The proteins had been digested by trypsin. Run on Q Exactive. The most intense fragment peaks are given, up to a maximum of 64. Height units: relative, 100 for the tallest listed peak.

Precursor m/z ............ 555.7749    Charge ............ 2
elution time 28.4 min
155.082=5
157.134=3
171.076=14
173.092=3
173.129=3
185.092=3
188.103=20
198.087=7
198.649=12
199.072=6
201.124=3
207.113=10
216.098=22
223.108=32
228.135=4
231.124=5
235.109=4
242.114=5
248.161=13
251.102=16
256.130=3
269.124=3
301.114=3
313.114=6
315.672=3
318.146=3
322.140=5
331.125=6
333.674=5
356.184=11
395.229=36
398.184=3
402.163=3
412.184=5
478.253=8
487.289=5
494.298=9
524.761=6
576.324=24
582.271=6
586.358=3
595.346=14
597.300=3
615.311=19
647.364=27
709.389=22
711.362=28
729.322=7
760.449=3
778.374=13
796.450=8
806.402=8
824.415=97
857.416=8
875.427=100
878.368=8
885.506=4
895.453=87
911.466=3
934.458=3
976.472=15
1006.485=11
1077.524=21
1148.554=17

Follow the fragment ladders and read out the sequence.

A neutral mass of 1109.535 Da follows from the precursor at m/z 555.7749 with charge 2+.

Here is the y series, read from the C-terminus and starting from water plus a proton (19.018):
y2 248.161: +229.143 = possibly K + T
y3 395.229: +147.068 = F
y4 494.298: +99.069 = V
y5 595.346: +101.048 = T
y6 709.389: +114.043 = N
y7 824.415: +115.026 = tentatively D
y8 895.453: +71.038 = A
End of the y ladder to MH+: 215.09 = possibly N + T, or Q + S

From a start of one proton (1.007), the b ions read from the N-terminal end:
b2 216.098: +215.091 = possibly N + T, or Q + S
b? 402.163: +186.065 = possibly W, or A + D, or E + G

The steps fix <gap 215.091>A<gap 115.026>NTVF<gap 229.143>, where a mass stands for residues that they leave open.

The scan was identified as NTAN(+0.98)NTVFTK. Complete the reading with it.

215.091 = NT (calculated 215.091)
115.026 = N(+0.98) (calculated 115.027)
229.143 = TK (calculated 229.143)
The peptide's calculated mass is 1109.535 Da.

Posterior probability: 0.99
Explained peaks:
* 188.103 = a2
* 198.087 = b2-18
* 199.072 = b2-17
* 216.098 = b2
* 248.161 = y2
* 269.124 = b3-18
* 301.114 = AN(+0.98)N internal
* 313.114 = N(+0.98)NT-18 internal
* 331.125 = N(+0.98)NT internal
* 395.229 = y3
* 402.163 = b4
* 494.298 = y4
* 595.346 = y5
* 709.389 = y6
* 806.402 = y7-18
* 824.415 = y7
* 895.453 = y8